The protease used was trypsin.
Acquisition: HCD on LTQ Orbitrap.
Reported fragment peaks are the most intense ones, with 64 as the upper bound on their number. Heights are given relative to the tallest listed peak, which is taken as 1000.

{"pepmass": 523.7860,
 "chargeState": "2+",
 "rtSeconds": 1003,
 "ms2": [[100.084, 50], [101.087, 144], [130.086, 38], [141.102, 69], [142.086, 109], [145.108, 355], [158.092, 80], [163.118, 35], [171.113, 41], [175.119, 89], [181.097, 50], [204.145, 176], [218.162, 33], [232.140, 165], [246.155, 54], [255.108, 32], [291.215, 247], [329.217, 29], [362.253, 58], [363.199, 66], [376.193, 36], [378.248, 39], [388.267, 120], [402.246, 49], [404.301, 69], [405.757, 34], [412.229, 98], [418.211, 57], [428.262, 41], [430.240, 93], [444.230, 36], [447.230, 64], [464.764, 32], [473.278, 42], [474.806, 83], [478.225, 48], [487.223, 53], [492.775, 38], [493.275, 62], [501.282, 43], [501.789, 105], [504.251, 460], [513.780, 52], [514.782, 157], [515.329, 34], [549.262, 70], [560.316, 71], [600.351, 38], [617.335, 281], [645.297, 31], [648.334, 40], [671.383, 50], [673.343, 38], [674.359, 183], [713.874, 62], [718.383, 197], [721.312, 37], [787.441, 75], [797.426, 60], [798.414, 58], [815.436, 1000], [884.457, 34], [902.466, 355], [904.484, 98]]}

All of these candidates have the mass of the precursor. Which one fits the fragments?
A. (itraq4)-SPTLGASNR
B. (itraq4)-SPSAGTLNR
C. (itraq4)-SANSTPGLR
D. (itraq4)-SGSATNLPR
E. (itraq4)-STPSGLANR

A

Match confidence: very strong, 99%
Matched peaks:
| m/z | ion |
|---|---|
| 815.436 | y8 |
| 504.251 | y5 |
| 145.108 | whole tag |
| 617.335 | y6 |
| 718.383 | y7 |
| 204.145 | a1 |
| 232.140 | b1 |
| 514.782 | p-H2O^2+ |
| 412.229 | b3-H2O |
| 430.240 | b3 |
| 175.119 | y1 |
| 158.092 | y1-NH3 |
| 447.230 | y4 |
| 797.426 | y8-H2O |
| 798.414 | y8-NH3 |
| 487.223 | y5-NH3 |
| 671.383 | b6 |
| 402.246 | a3 |
| 171.113 | internal LG |
| 600.351 | b5 |
| 376.193 | y3 |